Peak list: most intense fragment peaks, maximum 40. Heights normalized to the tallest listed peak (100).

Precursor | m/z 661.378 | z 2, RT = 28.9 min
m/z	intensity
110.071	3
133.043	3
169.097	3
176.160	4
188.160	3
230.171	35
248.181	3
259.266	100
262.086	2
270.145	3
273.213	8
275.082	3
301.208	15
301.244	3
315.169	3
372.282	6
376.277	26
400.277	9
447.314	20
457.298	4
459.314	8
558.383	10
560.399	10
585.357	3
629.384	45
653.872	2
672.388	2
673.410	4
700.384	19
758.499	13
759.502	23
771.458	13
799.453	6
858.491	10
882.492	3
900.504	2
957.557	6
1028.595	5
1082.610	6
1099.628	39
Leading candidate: [TMT6plex]-AVGQDVM[Oxidation]K[TMT6plex] (confidence 0.99)
Mods: a TMT 6/10/11-plex tag on the N-terminus, oxidation on M7 and a TMT 6/10/11-plex tag on K8
Share of listed intensity explained: 48%
Cleavages seen: 7 of 7
Observed mass: 1320.741 Da
Residues the ladder does not order: none
Peak labels: tag ion = 230.171, a1 = 273.213, b1 = 301.208, a2 = 372.282, y1 = 376.277, b2 = 400.277, b3 = 457.298, y2-CH4SO = 459.314, y3-CH4SO = 558.383, b4 = 585.357, parent-CH4SO(2+) = 629.384, a5 = 672.388, y4-CH4SO = 673.410, b5 = 700.384, a6 = 771.458, b6 = 799.453, y6-CH4SO = 858.491, b7-CH4SO = 882.492, y7-CH4SO = 957.557

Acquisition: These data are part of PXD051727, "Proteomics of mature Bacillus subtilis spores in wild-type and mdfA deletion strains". The biological source of the sample is Bacillus subtilis PY79. Sample details: strain: PY79; material: mature spores; extract: high pH reversed-phase peptide fraction; fraction: 3. Proteolytic enzyme: trypsin. The data come from Orbitrap Fusion.